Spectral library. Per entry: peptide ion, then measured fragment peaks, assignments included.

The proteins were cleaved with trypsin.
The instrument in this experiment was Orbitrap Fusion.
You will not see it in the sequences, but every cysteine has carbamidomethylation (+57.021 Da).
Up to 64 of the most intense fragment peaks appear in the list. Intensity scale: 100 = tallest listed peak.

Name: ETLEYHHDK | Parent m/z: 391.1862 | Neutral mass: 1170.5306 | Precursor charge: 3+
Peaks
- 113.134:6
- 136.080:2
- 140.074:2
- 149.024:100
- 167.034:38
- 167.080:3
- 185.092:4
- 213.087:3 b2-H2O
- 223.071:2
- 243.134:3
- 262.141:3 y2
- 279.153:11
- 279.165:11
- 308.163:4
- 350.672:1
- 355.073:3
- 358.066:7
- 374.097:3
- 379.683:1
- 385.179:3 precursor-H2O+++
- 399.193:2 y3
- 471.223:8 y7++
- 522.235:1
- 536.259:2 y4
- 624.302:1
- 699.313:3 y5
- 699.335:7
- 700.348:1
- 757.337:3
- 775.385:2
- 781.428:4
- 795.330:1
- 810.346:11 y6-H2O
- 828.363:15 y6
- 828.378:1
- 829.381:2
- 923.440:2 y7-H2O
- 941.470:6
- 1154.523:6
Match confidence: 99%

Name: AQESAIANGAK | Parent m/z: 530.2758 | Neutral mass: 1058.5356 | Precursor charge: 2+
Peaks
- 110.074:21
- 155.081:8
- 166.047:13
- 172.110:8 a2
- 183.078:18 b2-NH3
- 200.111:21
- 242.128:8
- 312.117:13 b3-NH3
- 353.155:8
- 372.191:10 y4-NH3
- 389.210:13 y4
- 406.600:8
- 460.255:21 y5
- 475.215:10
- 513.221:8
- 518.588:8
- 573.342:17 y6
- 644.366:13 y7
- 653.305:12
- 658.326:8
- 715.425:16
- 731.387:17
- 732.410:9
- 843.457:8
- 860.408:17
- 860.448:100 y9
- 971.424:8
- 971.500:17
Match confidence: 99%